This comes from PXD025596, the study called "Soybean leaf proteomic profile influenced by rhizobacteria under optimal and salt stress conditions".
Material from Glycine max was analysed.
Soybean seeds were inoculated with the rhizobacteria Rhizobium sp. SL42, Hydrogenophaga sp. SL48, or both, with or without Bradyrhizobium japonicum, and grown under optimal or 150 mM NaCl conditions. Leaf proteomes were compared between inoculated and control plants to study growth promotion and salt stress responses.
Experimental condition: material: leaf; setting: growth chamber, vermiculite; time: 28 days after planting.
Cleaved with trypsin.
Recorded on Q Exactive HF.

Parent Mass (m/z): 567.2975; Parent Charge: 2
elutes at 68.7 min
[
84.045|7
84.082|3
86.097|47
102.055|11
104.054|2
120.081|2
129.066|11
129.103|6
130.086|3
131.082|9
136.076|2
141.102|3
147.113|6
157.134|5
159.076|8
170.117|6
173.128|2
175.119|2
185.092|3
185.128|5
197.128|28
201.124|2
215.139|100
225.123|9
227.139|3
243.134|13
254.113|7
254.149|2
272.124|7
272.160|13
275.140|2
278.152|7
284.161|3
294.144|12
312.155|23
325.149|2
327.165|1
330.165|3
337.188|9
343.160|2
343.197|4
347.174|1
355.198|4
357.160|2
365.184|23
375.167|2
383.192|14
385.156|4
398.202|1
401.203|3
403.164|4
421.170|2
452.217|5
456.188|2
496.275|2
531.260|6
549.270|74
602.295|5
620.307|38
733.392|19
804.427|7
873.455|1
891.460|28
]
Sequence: EISALAPSSMK
How sure: 0.99
Modified residues: none
Error: +0.6 ppm
Matched intensity: 84%
Cleavages seen: 9 of 10
Neutral mass: 1132.580 Da
Residues the ladder does not order: E1-I2
Marked peaks: 84.05 = imm E-H2O, 84.08 = imm K-NH3, 86.10 = imm L/I, 102.06 = a1, 104.05 = imm M, 129.10 = y1-H2O, 130.09 = y1-NH3, 131.08 = internal SA-CO, 147.11 = y1, 157.13 = internal AL-CO, 159.08 = internal SA, 173.13 = internal IS-CO, 185.09 = internal PS, 185.13 = internal AL, 201.12 = internal IS, 215.14 = a2, 225.12 = b2-H2O, 243.13 = b2, 254.11 = internal PSS-H2O, 254.15 = internal ISA-H2O, 272.12 = internal PSS, 272.16 = internal ISA, 275.14 = y5++, 278.15 = y2, 312.16 = b3-H2O, 330.17 = b3, 343.16 = internal APSS, 343.20 = internal SALA, 347.17 = y3-H2O, 365.18 = y3, 383.19 = b4-H2O, 401.20 = b4, 403.16 = internal PSSM, 452.22 = y4, 496.28 = b5-H2O, 531.26 = y5-H2O, 549.27 = y5, 602.30 = y6-H2O, 620.31 = y6, 733.39 = y7, 804.43 = y8, 873.46 = y9-H2O, 891.46 = y9